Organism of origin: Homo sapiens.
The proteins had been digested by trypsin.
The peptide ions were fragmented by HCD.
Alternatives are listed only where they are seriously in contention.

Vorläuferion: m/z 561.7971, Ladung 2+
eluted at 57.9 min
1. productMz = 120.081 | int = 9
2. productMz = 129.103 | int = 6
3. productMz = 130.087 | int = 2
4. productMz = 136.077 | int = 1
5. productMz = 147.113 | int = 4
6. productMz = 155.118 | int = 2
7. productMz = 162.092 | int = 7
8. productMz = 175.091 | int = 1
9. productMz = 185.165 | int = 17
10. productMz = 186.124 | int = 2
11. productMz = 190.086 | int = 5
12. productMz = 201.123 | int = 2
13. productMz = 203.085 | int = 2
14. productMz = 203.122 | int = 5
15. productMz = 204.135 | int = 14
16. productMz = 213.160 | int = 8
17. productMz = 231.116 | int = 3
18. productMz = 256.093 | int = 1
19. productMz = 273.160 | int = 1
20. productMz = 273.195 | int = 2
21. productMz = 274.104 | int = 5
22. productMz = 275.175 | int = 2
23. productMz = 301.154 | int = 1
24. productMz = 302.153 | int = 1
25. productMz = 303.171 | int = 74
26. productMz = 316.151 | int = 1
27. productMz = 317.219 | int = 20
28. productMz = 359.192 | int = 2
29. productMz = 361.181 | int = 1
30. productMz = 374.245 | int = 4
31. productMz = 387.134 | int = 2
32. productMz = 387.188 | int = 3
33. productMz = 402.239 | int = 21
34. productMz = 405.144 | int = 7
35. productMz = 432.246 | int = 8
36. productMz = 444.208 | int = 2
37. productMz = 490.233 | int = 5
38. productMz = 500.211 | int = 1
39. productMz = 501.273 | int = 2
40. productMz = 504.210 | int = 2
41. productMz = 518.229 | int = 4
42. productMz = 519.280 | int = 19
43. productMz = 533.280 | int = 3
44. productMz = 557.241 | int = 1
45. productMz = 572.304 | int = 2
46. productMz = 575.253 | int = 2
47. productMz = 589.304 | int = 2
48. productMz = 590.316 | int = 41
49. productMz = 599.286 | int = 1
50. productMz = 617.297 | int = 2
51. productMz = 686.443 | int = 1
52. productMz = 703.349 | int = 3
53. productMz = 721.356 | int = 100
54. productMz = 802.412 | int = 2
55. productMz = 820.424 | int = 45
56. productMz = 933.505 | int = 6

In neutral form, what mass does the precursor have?
1121.580 Da, obtained as 2 × (m/z − 1.00728).

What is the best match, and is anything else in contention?
[Acetyl]-FLVMASDLGK [high]

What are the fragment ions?
120.081 [imm. F], 129.103 [y1-H2O], 130.087 [y1-NH3], 147.113 [y1], 162.092 [a1], 175.091 [int MA-CO], 185.165 [int LV-CO], 186.124 [y2-H2O], 190.086 [b1], 203.085 [int MA], 203.122 [int VM-CO], 204.135 [y2], 213.160 [int LV], 231.116 [int VM], 256.093 [int ASD-H2O], 274.104 [int ASD], 275.175 [a2], 302.153 [int VMA], 303.171 [b2], 316.151 [int SDL], 317.219 [y3], 361.181 [y7++], 374.245 [a3], 387.188 [int ASDL], 402.239 [b3], 405.144 [int MASD], 432.246 [y4], 519.280 [y5], 533.280 [b4], 572.304 [y6-H2O], 590.316 [y6], 703.349 [y7-H2O], 721.356 [y7], 802.412 [y8-H2O], 820.424 [y8], 933.505 [y9]

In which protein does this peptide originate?
EP300-interacting inhibitor of differentiation 3 (EID3, Q8N140), residues 92 to 101.